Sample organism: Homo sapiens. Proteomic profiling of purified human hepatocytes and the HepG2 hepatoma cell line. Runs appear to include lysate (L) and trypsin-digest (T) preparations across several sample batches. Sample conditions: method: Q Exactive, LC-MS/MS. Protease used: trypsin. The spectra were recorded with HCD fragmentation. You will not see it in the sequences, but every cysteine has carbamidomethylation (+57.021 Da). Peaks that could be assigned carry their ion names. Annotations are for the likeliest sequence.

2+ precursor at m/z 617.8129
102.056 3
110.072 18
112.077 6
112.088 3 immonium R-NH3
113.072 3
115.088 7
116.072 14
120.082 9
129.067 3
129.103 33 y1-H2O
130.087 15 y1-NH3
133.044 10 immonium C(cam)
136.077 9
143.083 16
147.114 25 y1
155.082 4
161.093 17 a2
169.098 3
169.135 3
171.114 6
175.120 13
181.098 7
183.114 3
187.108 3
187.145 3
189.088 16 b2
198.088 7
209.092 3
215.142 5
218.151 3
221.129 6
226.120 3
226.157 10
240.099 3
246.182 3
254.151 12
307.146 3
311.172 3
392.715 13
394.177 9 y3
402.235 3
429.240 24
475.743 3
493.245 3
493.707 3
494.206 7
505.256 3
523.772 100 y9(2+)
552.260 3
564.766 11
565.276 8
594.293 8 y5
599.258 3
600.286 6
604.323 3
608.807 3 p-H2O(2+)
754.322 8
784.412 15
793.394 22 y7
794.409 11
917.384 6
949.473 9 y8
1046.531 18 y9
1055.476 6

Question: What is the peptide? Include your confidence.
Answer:
* TSPRAQLSCSK: fairly confident

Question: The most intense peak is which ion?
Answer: The peak at m/z 523.772 is the ion y9(2+), which here means the last 9 residues (PRAQLSCSK), charge 2+.